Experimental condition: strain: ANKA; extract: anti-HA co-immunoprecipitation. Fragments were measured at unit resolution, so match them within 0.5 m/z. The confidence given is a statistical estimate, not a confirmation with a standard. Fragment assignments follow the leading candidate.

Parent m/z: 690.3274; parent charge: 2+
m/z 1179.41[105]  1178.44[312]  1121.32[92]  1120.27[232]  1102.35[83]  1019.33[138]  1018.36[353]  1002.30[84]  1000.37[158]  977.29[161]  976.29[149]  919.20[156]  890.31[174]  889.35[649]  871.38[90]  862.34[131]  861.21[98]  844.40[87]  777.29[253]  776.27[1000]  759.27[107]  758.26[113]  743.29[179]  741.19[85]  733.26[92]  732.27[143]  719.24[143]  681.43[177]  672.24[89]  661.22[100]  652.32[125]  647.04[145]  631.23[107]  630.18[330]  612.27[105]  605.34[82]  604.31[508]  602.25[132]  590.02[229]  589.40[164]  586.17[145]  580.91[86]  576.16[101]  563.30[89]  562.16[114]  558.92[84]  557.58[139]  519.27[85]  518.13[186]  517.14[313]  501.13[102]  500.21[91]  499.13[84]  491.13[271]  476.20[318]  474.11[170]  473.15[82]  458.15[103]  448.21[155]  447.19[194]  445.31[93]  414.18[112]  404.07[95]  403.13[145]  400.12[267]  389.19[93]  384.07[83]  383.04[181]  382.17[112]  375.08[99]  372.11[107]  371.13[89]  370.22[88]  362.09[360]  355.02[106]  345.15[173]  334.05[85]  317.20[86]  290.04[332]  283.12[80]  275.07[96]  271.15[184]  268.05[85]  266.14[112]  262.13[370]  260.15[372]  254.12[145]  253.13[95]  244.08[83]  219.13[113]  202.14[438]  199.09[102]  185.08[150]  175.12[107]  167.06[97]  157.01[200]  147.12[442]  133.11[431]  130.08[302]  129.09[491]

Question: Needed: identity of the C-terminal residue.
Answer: K (lysine).

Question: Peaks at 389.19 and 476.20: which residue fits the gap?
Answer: Difference 87.01, in line with serine (S) (residue mass 87.03).

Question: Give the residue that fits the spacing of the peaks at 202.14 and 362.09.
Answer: The separation is 159.95, consistent with cysteine (C) with carbamidomethylation at residue mass 160.03.

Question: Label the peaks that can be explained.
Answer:
147.12 → y1
260.15 → y2
389.19 → y3
476.20 → y4
719.24 → y6
889.35 → y8
445.31 → y8++
1018.36 → y9
1178.44 → y10
202.14 → b2
362.09 → b3
491.13 → b4
661.22 → b6
1120.27 → b10
129.09 → y1-H2O
185.08 → b2-NH3
345.15 → b3-NH3
473.15 → b4-H2O
474.11 → b4-NH3
586.17 → b5-H2O
1102.35 → b10-H2O
334.05 → a3
576.16 → a5
604.31 → y5 or b5
758.26 → b7-H2O or y7-H2O
776.27 → y7 or b7
681.43 → precursor-H2O++
890.31 → y8 iso1
1019.33 → y9 iso1
1121.32 → b10 iso1
1179.41 → y10 iso1

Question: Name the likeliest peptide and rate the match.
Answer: SNC(+57.02)EIGDKSEIK
Conf.: 99%

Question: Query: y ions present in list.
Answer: y1, y2, y3, y4, y6, y8, y9 and y10.